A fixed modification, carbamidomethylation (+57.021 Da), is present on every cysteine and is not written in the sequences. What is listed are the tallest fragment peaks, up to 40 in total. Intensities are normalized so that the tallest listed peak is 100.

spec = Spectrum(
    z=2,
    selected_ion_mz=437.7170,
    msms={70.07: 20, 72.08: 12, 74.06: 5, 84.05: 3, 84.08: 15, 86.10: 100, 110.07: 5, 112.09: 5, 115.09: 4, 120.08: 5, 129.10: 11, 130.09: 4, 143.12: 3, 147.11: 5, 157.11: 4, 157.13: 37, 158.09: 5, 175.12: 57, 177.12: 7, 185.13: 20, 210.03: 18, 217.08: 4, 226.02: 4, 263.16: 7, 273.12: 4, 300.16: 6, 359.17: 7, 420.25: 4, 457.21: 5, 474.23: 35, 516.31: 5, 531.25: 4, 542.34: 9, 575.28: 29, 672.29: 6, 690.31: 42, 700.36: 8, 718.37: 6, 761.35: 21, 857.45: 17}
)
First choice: LADTPSDR
Certainty: secure, 99%
Mods: none
Calculated mass: 873.4192 Da
Precursor error: +0.3 ppm
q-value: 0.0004
Taxon: Enterobacter cloacae
Observed mass: 873.419 Da
Marked peaks:
86.10	immonium L/I
175.12	y_1
690.31	y_6
157.13	a_2
474.23	y_4
575.28	y_5
761.35	y_7
70.07	immonium P
185.13	b_2
359.17	y_3-H2O
672.29	y_6-H2O
300.16	b_3
158.09	y_1-NH3
457.21	y_4-NH3
74.06	immonium T
112.09	immonium R-NH3
217.08	internal DT
273.12	y_2-NH3
157.11	y_1-H2O

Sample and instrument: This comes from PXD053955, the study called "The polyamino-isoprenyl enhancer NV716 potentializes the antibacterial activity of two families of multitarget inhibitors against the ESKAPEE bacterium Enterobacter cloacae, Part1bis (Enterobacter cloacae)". The sample analysed here came from Enterobacter cloacae. Recorded for this sample: strain: ATCC 23355; material: cell lysate; extract: streptavidin enrichment of click-labelled proteins. The peptides result from digestion with trypsin. Measurements were performed with Q Exactive Plus as the instrument. Processing: isotope clusters collapsed and converted to charge 1; other peaks left as measured.